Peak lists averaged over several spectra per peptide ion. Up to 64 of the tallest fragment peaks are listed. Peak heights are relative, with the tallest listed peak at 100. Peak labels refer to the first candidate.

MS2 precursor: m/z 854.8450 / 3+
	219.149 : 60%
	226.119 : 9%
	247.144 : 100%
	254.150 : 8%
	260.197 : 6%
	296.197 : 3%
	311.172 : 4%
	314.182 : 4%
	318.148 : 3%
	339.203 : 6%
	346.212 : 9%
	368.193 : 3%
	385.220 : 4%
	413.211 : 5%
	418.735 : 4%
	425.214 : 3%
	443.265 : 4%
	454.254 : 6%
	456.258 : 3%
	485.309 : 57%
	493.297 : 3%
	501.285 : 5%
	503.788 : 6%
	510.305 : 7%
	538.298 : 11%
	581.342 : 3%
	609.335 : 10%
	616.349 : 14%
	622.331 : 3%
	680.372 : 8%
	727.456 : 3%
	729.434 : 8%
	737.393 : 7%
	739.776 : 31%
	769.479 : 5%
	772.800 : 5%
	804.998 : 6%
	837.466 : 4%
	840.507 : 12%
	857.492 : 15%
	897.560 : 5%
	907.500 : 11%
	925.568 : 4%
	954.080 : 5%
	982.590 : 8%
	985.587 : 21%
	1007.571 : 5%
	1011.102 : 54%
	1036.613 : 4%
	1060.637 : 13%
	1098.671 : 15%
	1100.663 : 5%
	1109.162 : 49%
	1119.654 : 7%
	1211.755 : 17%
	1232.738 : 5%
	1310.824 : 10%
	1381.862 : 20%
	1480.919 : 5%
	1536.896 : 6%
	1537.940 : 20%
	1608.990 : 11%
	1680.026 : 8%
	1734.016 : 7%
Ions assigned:
* 260.20 = y2
* 485.31 = y4
* 616.35 = y5
* 729.43 = y6
* 857.49 = y7
* 985.59 = y8
* 493.30 = y8++
* 1098.67 = y9
* 1211.76 = y10
* 1310.82 = y11
* 1381.86 = y12
* 1480.92 = y13
* 1537.94 = y14
* 769.48 = y14++
* 1608.99 = y15
* 805.00 = y15++
* 1680.03 = y16
* 925.57 = y18++
* 954.08 = y19++
* 982.59 = y20++
* 1011.10 = y21++
* 1060.64 = y22++
* 1109.16 = y23++
* 739.78 = y23+++
* 772.80 = y24+++
* 247.14 = b2
* 346.21 = b3
* 443.27 = b4
* 581.34 = b6-H2O
* 1007.57 = b12-H2O
* 219.15 = a2
* 226.12 = int(PQ)
* 254.15 = int(PVG)
* 296.20 = int(VPV)
* 311.17 = int(PVGG)
* 339.20 = int(PQI)
* 368.19 = int(PVGGG)
* 425.21 = int(PVGGGG)
* 501.29 = int(KQLM)
Best match: VFVPVGGGGLAAGVAVLIKQLMPQIK - very strong, 99%
Modified residues: none; Chemical formula: C120H204N30O29S; Bonds covered: 21 of 25; From protein: L-threonine dehydratase biosynthetic IlvA (ilvA, P04968); Location: 183-208; Taxon: Escherichia coli

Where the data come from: Species: Escherichia coli. Method used for fragmentation: HCD.